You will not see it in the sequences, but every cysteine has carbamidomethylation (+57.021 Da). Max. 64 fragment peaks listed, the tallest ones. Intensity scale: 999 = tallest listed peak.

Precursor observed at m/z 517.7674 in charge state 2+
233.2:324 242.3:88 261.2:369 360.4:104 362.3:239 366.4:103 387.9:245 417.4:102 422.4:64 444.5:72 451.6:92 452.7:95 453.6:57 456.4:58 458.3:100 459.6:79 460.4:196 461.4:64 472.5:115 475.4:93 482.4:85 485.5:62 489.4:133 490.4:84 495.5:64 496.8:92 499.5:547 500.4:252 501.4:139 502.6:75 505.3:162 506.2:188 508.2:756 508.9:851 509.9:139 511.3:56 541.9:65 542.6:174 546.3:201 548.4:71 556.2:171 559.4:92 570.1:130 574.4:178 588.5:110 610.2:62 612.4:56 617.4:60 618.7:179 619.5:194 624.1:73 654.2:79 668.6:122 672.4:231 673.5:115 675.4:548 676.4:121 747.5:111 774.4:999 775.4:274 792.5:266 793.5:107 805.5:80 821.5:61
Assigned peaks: y3 +NQR 417.4; y4 +E 546.3; y5 +E 675.4; y6 +V 774.4; y6++ 387.9; y7++ +L 444.5; b2 +FL 261.2; b3 +V 360.4; b4 +E 489.4; a2 233.2; p-H2O++ 508.9; y5 iso1 676.4; y6 iso1 775.4
Leading candidate: FLVEENQR
Conf.: almost certain
Cleavages seen: 5 of 7 | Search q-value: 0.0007 | Protein: Protein kinase domain-containing protein (A0A8W8N5C9) | Position in protein: 222-229 | Species: Magallana gigas | Order not shown by the fragments: N6-R8

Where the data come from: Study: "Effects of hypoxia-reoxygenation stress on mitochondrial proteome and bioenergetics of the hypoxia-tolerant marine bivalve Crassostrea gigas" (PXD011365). The sample was sourced from Magallana gigas. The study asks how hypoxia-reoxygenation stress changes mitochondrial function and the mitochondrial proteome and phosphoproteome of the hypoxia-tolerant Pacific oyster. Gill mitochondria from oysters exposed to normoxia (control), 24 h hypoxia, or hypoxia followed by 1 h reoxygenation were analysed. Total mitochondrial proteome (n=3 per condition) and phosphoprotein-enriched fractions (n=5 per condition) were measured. Experimental condition: material: gill mitochondria; extract: phosphoprotein-enriched mitochondrial proteins. Proteolysis was carried out with trypsin. Low-resolution MS/MS; allow 0.5 m/z on fragment masses.